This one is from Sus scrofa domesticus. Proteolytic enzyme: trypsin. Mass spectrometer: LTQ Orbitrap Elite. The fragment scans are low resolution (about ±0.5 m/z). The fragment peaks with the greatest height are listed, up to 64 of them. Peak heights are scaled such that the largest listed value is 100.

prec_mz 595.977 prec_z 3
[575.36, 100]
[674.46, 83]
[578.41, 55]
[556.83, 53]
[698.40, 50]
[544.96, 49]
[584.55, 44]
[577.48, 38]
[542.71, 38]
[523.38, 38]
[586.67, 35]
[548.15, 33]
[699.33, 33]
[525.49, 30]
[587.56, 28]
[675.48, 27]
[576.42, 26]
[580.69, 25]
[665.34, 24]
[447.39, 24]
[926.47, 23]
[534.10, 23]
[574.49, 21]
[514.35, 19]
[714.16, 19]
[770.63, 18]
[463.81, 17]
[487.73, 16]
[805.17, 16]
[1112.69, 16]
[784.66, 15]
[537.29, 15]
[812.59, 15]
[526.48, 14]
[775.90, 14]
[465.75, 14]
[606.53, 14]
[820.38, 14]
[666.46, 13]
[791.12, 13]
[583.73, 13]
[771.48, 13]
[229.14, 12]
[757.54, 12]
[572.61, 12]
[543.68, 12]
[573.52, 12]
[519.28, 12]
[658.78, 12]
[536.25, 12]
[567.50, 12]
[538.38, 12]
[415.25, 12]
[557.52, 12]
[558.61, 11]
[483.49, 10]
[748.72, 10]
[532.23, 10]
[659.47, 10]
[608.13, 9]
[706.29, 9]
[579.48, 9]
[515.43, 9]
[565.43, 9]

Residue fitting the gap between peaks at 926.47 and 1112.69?
Taking the difference yields 186.22, in agreement with tryptophan (W), residue mass 186.08.

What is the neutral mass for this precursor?
Neutral mass = 3 × (m/z − 1.00728) = 1784.909 Da.

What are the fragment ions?
y4 at 447.39; y5 +Q at 575.36; y6 +V at 674.46; y8++ +NW at 487.73; y9++ +N at 544.96; y11++ +EV at 658.78; b2 +LD at 229.14; b6 at 698.40; b8 +NN at 926.47; b8++ at 463.81; b9 +W at 1112.69; b9++ at 556.83; b10++ +V at 606.53; b14++ at 820.38; y5 iso1 at 576.42; y6 iso1 at 675.48

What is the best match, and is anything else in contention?
1. LDLQEVNNWVQAQTK: 99%

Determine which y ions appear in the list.
y4, y5, y6, y8, y9 and y11.

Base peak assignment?
Peak m/z 575.36 -> y5: the last 5 residues (QAQTK), charge 1+.